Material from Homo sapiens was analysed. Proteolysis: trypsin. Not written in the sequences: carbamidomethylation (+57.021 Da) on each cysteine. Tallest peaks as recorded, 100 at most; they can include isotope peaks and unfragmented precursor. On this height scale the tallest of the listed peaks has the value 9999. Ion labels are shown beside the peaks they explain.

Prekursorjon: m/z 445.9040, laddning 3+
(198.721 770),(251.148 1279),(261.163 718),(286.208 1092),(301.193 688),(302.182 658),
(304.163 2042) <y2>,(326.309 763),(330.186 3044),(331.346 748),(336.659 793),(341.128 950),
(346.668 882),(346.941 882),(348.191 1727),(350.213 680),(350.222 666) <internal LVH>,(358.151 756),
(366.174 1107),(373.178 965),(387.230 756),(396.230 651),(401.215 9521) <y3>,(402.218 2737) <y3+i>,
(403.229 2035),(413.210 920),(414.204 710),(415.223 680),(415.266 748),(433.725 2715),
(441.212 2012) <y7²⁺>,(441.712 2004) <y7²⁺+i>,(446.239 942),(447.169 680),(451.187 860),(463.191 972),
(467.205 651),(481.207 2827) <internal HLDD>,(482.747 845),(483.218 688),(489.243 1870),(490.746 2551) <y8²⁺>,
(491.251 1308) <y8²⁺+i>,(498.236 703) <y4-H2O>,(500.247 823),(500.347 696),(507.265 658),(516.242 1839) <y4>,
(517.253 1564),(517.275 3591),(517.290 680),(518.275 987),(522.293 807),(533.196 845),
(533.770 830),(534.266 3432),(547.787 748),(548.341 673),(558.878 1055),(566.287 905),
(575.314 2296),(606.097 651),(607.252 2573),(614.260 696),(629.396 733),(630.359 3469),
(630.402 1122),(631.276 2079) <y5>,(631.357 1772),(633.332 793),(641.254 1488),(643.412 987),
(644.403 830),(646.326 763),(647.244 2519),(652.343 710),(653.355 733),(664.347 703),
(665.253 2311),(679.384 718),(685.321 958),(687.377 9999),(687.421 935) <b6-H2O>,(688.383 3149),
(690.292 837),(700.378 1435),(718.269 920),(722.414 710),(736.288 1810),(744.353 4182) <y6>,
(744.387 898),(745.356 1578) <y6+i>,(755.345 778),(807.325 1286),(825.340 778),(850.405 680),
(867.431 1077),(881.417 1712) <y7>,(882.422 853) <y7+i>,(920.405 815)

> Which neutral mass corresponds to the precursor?
1334.690 Da, found by subtracting 1.00728 from the m/z and multiplying the difference by 3.

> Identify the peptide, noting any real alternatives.
1) ELLVHLDDPER 0.99

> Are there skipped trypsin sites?
None present.